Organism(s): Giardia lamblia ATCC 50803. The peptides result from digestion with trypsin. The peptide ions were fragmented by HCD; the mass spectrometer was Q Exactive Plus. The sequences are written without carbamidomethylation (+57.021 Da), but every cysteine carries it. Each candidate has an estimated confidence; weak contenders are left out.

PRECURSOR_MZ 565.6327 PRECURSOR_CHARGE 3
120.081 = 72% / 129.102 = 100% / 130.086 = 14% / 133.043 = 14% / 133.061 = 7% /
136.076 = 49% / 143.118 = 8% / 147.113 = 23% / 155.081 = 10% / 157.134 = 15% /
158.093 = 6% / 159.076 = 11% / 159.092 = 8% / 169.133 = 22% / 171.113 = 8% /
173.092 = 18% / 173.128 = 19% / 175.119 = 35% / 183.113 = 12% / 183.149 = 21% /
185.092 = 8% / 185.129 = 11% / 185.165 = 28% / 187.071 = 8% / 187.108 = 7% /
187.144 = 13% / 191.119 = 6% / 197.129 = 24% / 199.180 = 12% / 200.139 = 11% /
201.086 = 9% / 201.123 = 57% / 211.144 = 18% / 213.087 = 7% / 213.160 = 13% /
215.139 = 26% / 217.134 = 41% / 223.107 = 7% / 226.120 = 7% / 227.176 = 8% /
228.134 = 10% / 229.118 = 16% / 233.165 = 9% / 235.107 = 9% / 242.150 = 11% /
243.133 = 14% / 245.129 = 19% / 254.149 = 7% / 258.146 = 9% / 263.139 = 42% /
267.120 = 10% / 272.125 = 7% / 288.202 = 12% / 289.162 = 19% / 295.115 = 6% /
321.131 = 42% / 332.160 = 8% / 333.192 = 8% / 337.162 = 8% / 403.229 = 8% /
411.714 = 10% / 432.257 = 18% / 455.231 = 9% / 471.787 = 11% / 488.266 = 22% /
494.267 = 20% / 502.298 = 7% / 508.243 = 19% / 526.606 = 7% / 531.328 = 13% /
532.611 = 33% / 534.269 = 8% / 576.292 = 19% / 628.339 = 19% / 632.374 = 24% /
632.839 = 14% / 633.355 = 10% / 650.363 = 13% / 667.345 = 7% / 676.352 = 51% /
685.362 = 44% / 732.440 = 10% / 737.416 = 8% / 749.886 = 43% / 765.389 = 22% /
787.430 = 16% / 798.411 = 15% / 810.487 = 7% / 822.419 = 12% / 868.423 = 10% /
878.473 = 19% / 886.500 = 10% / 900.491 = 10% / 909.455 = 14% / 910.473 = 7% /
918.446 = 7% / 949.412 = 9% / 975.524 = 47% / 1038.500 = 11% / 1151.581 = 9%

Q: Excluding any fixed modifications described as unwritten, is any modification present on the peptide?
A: Modifications to report: none.

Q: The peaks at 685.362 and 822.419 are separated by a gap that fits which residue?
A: The spacing comes out at 137.057. That corresponds to histidine (H), residue mass 137.059.

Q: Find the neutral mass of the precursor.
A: Multiplying (m/z − 1.00728) by 3 gives a neutral mass of 1693.876 Da.

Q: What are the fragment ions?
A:
| m/z | ion |
|---|---|
| 175.119 | y1 |
| 289.162 | y2 |
| 628.339 | y5 |
| 685.362 | y6 |
| 822.419 | y7 |
| 411.714 | y7 2+ |
| 909.455 | y8 |
| 455.231 | y8 2+ |
| 1038.500 | y9 |
| 1151.581 | y10 |
| 576.292 | y10 2+ |
| 632.839 | y11 2+ |
| 676.352 | y12 2+ |
| 749.886 | y13 2+ |
| 798.411 | y14 2+ |
| 532.611 | y14 3+ |
| 197.129 | b2 |
| 158.093 | y1-NH3 |
| 667.345 | y6-H2O |
| 169.133 | a2 |
| 332.160 | internal PFS |
| 120.081 | immonium F |

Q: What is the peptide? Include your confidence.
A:
1. VPFSILESHGPLENR (99%)